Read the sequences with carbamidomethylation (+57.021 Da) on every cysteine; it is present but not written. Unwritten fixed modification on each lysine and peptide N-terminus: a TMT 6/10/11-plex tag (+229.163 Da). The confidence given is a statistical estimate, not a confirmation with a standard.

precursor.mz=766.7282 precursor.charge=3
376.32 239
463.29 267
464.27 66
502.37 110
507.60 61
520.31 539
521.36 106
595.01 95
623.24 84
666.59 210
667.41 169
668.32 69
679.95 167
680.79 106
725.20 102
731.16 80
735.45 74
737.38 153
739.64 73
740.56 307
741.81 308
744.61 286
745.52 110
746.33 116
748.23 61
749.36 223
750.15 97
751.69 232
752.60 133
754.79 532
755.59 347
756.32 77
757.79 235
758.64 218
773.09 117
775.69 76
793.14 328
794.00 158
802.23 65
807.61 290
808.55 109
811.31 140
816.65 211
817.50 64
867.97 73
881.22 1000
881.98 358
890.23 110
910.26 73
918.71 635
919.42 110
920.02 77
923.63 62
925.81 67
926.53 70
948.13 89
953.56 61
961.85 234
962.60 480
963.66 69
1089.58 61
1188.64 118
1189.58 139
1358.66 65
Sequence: QYEEFYVGLEGSFGSK (99%)
PTMs: only the fixed ones
Chemical formula: C101[13C]8H158N20[15N]2O32
Mass error: +0.3 ppm
Matched intensity: 37%
Cleavages seen: 11 of 15
Protein: DNA replication licensing factor MCM3 (MCM3, P25205)
Residues: 94-109
Organism: Homo sapiens
Measured neutral mass: 2297.163 Da
Order not fixed by the main ion series: Q1-F5
Identified fragments:
- 376.32: y1
- 463.29: y2
- 520.31: y3
- 667.41: y4
- 811.31: y6
- 926.53: b5
- 1089.58: b6
- 1188.64: b7
- 623.24: b8^2+
- 1358.66: b9
- 679.95: b9^2+
- 744.61: b10^2+
- 773.09: b11^2+
- 816.65: b12^2+
- 890.23: b13^2+
- 918.71: b14^2+
- 502.37: y3-H2O
- 737.38: y5-NH3
- 735.45: b10-H2O^2+
- 807.61: b12-H2O^2+
- 961.85: b15^2+ or y15-H2O^2+
- 464.27: y2 isotope
- 668.32: y4 isotope

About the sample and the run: Species: Homo sapiens. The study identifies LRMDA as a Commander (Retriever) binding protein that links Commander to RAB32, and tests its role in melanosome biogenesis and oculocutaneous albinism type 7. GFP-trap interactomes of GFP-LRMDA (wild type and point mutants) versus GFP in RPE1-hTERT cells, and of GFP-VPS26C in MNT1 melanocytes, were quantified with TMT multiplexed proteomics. Conditions of this sample: material: GFP-trap pulldown from cultured cells; treatment: GFP-trap pull-down; method: TMT 10plex, high-pH fractionated, SPS-MS3, Proteome Discoverer result file. enzyme=trypsin. Fragmentation method: CID. Fragment m/z values are accurate only to about 0.5.